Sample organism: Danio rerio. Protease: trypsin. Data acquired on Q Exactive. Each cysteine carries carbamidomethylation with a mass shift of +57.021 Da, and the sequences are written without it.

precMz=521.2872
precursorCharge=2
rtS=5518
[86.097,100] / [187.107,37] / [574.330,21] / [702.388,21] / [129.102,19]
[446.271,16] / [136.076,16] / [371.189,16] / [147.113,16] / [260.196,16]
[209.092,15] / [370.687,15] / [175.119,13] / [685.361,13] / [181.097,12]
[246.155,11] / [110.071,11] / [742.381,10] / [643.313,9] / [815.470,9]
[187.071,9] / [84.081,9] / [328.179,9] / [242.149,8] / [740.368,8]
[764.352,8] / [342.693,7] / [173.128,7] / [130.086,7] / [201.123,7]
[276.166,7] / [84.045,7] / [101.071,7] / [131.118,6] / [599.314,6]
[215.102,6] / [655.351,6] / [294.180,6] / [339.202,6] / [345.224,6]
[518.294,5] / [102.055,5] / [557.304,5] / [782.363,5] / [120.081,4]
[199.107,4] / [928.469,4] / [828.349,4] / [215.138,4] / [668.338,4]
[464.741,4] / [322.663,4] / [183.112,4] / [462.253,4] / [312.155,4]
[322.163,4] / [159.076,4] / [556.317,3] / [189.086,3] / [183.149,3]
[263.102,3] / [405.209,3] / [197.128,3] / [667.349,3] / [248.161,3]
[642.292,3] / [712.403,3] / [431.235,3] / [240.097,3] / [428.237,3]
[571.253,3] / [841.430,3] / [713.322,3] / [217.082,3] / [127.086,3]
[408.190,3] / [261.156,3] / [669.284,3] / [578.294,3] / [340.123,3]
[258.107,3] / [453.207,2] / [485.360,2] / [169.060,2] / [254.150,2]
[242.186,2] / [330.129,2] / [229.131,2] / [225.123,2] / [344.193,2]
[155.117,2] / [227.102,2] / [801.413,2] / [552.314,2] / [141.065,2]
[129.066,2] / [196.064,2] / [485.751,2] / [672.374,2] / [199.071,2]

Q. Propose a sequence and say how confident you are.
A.
- LSELHSDLK [0.90]

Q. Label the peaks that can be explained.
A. 84.05 = immonium E-18 | 84.08 = immonium K-17 | 86.10 = immonium L/I | 102.06 = immonium E | 110.07 = immonium H | 129.10 = y1-18 | 130.09 = y1-17 | 147.11 = y1 | 173.13 = a2 | 183.11 = b2-18 | 201.12 = b2 | 242.19 = y2-18 | 260.20 = y2 | 312.16 = b3-18 | 340.12 = internal-HSD | 453.21 = internal-LHSD | 462.25 = y4 | 464.74 = y8^2 | 599.31 = y5 | 667.35 = b6 | 712.40 = y6 | 764.35 = b7-18 | 782.36 = b7 | 841.43 = y7 | 928.47 = y8
Likely interfering peptide: EPIQQTVAR, 2+, precursor 521.29. Ions: 175.12 = y1 | 227.10 = b2 | 246.16 = y2 | 345.22 = y3 | 446.27 = y4 | 574.33 = y5 | 702.39 = y6 | 815.47 = y7